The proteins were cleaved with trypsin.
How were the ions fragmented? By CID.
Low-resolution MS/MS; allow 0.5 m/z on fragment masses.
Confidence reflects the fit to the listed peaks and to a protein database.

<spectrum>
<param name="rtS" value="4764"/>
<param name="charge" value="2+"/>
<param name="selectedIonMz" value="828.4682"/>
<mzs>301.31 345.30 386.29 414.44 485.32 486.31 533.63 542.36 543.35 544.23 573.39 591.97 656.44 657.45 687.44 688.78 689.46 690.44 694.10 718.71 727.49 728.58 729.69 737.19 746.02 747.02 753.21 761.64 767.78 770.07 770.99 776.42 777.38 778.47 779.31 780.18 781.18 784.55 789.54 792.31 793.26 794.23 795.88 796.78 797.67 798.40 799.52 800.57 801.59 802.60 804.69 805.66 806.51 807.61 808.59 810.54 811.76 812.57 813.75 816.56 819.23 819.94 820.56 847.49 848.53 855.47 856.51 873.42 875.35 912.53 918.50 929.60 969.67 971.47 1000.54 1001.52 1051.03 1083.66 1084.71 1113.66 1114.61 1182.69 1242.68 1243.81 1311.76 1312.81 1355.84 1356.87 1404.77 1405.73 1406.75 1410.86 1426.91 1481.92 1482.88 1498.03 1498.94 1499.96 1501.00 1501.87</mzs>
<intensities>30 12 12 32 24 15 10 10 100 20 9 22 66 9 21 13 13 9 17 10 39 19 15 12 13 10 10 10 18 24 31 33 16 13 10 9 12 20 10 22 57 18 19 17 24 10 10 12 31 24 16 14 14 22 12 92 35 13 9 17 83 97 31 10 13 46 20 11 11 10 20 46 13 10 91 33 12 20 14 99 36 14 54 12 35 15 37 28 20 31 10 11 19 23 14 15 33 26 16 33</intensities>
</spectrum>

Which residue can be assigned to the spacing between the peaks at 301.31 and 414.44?
Measured gap 113.13 versus residue mass 113.08: a match to leucine or isoleucine (L/I).

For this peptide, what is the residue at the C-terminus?
Arginine (R).

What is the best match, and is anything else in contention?
* [+229.1629]-ALEIAQNNVEVAR (almost certain)

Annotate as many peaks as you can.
[(301.31, "b1"), (345.30, "y3"), (386.29, "a2"), (414.44, "b2"), (543.35, "b3"), (544.23, "b3 isotope"), (573.39, "y5"), (656.44, "b4"), (657.45, "b4 isotope"), (687.44, "y6"), (727.49, "b5"), (728.58, "b5 isotope"), (801.59, "y7"), (819.23, "parent-H2O++"), (855.47, "b6"), (856.51, "b6 isotope"), (912.53, "y8-NH3"), (929.60, "y8"), (969.67, "b7"), (1000.54, "y9"), (1001.52, "y9 isotope"), (1083.66, "b8"), (1084.71, "b8 isotope"), (1113.66, "y10"), (1114.61, "y10 isotope"), (1182.69, "b9"), (1242.68, "y11"), (1243.81, "y11 isotope"), (1311.76, "b10"), (1312.81, "b10 isotope"), (1355.84, "y12"), (1356.87, "y12 isotope"), (1410.86, "b11"), (1481.92, "b12"), (1482.88, "b12 isotope")]

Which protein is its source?
E3 ubiquitin-protein ligase CBL-B (CBLB, Q13191), residues 952 to 964.